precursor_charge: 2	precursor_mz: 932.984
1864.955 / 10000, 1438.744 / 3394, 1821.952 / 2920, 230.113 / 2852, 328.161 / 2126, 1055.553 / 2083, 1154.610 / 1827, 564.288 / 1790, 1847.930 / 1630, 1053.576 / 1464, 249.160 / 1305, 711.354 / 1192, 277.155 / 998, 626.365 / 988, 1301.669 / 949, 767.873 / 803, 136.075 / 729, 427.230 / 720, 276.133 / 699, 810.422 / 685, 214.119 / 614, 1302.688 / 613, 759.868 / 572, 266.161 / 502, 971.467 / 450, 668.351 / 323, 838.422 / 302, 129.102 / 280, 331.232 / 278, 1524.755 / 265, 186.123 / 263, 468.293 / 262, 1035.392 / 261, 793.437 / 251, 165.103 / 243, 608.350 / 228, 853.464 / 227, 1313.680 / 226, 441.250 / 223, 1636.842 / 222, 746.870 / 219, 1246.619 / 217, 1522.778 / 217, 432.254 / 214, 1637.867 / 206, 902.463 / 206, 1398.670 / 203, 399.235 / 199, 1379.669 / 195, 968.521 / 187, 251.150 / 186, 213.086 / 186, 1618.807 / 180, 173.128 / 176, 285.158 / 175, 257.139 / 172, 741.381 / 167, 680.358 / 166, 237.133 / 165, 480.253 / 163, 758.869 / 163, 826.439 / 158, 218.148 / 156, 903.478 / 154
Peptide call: [+43.0058]-GLNVHFVSNIDGTHLAK
Certainty: 85%
Mods: carbamylation on the N-terminus
Explained intensity: 59%
Backbone bonds with an ion: 12 of 16
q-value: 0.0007
Species: Nematostella vectensis
Neutral mass: 1863.953 Da
Residues the ladder does not order: G1-L2, N9-I10, G12-T13, A16-K17
Interpreted peaks:
1864.955 / 10000 <precursor>, 1438.744 / 3394 <y13>, 1821.952 / 2920 <none>, 230.113 / 2852 <none>, 328.161 / 2126 <b3>, 1055.553 / 2083 <y10>, 1154.610 / 1827 <y11>, 564.288 / 1790 <b5>, 1847.930 / 1630 <none>, 1053.576 / 1464 <none>, 249.160 / 1305 <none>, 711.354 / 1192 <b6>, 277.155 / 998 <none>, 626.365 / 988 <y6>, 1301.669 / 949 <y12>, 767.873 / 803 <b14^2>, 136.075 / 729 <none>, 427.230 / 720 <b4>, 276.133 / 699 <none>, 810.422 / 685 <b7>, 214.119 / 614 <b2>, 1302.688 / 613 <none>, 759.868 / 572 <none>, 266.161 / 502 <none>, 971.467 / 450 <none>, 668.351 / 323 <none>, 838.422 / 302 <none>, 129.102 / 280 <y1-H2O>, 331.232 / 278 <y3>, 1524.755 / 265 <none>, 186.123 / 263 <a2>, 468.293 / 262 <y4>, 1035.392 / 261 <none>, 793.437 / 251 <none>, 165.103 / 243 <none>, 608.350 / 228 <y6-H2O>, 853.464 / 227 <none>, 1313.680 / 226 <none>, 441.250 / 223 <none>, 1636.842 / 222 <none>, 746.870 / 219 <none>, 1246.619 / 217 <none>, 1522.778 / 217 <none>, 432.254 / 214 <none>, 1637.867 / 206 <none>, 902.463 / 206 <none>, 1398.670 / 203 <none>, 399.235 / 199 <a4>, 1379.669 / 195 <b13-H2O>, 968.521 / 187 <y9>, 251.150 / 186 <none>, 213.086 / 186 <none>, 1618.807 / 180 <none>, 173.128 / 176 <none>, 285.158 / 175 <none>, 257.139 / 172 <none>, 741.381 / 167 <y7>, 680.358 / 166 <none>, 237.133 / 165 <none>, 480.253 / 163 <none>, 758.869 / 163 <b14-H2O^2>, 826.439 / 158 <y15^2>, 218.148 / 156 <y2>, 903.478 / 154 <none>

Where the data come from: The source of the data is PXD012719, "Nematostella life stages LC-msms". Origin (species): Nematostella vectensis. For digestion, trypsin was used. Instrument = Q Exactive. Charge deconvolution was applied to those fragments whose charge was readable.